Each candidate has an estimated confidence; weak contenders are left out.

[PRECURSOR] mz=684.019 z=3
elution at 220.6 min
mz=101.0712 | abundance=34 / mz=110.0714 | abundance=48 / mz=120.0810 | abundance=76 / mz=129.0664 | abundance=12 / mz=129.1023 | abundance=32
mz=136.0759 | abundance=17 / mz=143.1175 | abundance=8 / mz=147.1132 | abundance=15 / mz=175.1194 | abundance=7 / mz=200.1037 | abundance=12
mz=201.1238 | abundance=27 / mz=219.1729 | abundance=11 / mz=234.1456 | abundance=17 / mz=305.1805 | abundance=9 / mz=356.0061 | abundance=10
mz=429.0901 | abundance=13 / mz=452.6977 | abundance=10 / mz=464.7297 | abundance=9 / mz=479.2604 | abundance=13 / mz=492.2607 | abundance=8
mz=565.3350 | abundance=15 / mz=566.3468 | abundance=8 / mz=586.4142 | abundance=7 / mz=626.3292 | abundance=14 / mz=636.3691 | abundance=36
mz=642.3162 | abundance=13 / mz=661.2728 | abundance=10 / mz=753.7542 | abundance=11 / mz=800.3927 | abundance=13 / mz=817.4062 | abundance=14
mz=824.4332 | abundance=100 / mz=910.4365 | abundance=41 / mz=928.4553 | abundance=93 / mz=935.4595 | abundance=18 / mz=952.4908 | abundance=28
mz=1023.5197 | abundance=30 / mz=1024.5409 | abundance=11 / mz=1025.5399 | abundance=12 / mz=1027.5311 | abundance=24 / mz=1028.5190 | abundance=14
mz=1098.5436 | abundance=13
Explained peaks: y1 = 147.1132, y2 = 234.1456, y3 = 305.1805, y5 = 565.3350, y6 = 636.3691, y8 = 824.4332, y9 = 952.4908, y10 = 1023.5197, b4 = 479.2604, b5 = 626.3292, b7 = 800.3927, b8 = 928.4553, b8(2+) = 464.7297, b9 = 1027.5311, b10 = 1098.5436, b12(2+) = 642.3162, y1-H2O = 129.1023, y9-NH3 = 935.4595, b8-H2O = 910.4365, a2 = 201.1238, internal-AQ = 200.1037, Q immonium = 101.0712, H immonium = 110.0714, F immonium = 120.0810
Sequence: DLLHFSSQVAQGMAFLASK, 99%
Calculated monoisotopic mass: 2049.0353 Da | Explained intensity: 80% | Bonds covered: 13 of 18 | From protein: Macrophage colony-stimulating factor 1 receptor (CSF1R, P07333) | Taxon: Homo sapiens | Neutral mass: 2049.035 Da | Order taken from the database: D1-H4, F15-L16

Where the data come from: The sample analysed here came from Homo sapiens. Experimental condition: material: formalin-fixed paraffin-embedded tumor tissue; clinical group: diffuse large B-cell lymphoma; mixed: patient tumor and super-SILAC cell line standard; extract: tryptic peptides, strong anion exchange fractionation. The protein sample was treated with trypsin for digestion. How were the ions fragmented? By HCD.